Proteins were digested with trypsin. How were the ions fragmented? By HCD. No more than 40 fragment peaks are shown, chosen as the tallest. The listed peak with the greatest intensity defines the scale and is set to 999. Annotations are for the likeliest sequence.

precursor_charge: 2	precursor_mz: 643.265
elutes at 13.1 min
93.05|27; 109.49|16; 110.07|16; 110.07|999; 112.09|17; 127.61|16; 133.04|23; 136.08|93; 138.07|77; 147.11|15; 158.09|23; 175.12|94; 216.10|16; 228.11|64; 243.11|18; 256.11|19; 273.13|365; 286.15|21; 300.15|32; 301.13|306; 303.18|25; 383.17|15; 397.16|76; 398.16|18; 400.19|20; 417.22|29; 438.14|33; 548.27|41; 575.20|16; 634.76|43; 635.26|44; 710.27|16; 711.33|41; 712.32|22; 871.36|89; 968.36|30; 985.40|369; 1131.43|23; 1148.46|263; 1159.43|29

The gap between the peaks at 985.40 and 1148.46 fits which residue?
The match is tyrosine (Y): gap 163.06, residue mass 163.06.

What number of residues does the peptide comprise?
9 residues.

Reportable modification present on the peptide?
Reportable modification: yes; carbamidomethylation on C4.

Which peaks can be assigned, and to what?
ion	m/z
immonium H	110.07
immonium R-NH3	112.09
immonium C(cam)	133.04
immonium Y	136.08
y1-NH3	158.09
y1	175.12
int NQ	243.11
a2	273.13
y2-NH3	286.15
b2	301.13
y2	303.18
b3-H2O	397.16
y3-NH3	400.19
y3	417.22
int YNC[+57.0215]	438.14
y4	548.27
b4	575.20
y5	711.33
y6	871.36
y7-NH3	968.36
y7	985.40
y8-NH3	1131.43
y8	1148.46

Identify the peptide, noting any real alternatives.
HYNC[+57.0215]YMNQR (99%)

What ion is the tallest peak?
The ion immonium H gives the peak at m/z 110.07; it corresponds to the immonium ion of histidine.